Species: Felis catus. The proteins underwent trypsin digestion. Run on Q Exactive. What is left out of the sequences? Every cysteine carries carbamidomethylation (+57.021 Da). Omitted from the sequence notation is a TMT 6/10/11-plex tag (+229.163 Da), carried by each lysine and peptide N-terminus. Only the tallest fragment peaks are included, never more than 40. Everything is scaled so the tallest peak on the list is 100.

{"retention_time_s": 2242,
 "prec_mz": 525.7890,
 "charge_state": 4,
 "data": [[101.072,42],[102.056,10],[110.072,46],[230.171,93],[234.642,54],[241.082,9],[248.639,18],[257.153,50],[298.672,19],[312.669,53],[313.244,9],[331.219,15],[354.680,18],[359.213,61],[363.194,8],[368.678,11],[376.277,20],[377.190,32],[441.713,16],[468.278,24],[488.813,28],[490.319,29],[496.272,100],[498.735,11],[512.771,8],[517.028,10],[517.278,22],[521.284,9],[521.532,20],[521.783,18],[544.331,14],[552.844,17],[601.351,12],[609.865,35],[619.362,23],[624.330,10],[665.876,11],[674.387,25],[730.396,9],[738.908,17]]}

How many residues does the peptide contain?
Length: 11 residues.

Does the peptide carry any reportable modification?
No reportable modification.

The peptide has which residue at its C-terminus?
K (lysine).

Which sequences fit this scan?
EHQEENQKENK, probability 0.99

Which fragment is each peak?
101.072	immonium Q
102.056	immonium E
110.072	immonium H
230.171	intact tag
248.639	b2²⁺
312.669	b3²⁺
331.219	a1
359.213	b1
368.678	b4-NH3²⁺
376.277	y1
377.190	b4²⁺
441.713	b5²⁺
468.278	a2
488.813	y4²⁺
490.319	y2
496.272	b2
498.735	b6²⁺
521.284	precursor-H2O⁴⁺
521.532	precursor-NH3⁴⁺
521.783	precursor-NH3⁴⁺+i
544.331	y5-NH3²⁺
552.844	y5²⁺
601.351	y3-H2O
609.865	y6²⁺
619.362	y3
624.330	b3
665.876	y7-NH3²⁺
674.387	y7²⁺
730.396	y8-NH3²⁺
738.908	y8²⁺

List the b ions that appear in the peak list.
b1, b2, b3, b4, b5 and b6.

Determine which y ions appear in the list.
y1, y2, y3, y4, y5, y6, y7 and y8.

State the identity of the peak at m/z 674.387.
The ion observed at m/z 674.387 is y7²⁺. It represents the last 7 residues (ENQKENK), charge 2+.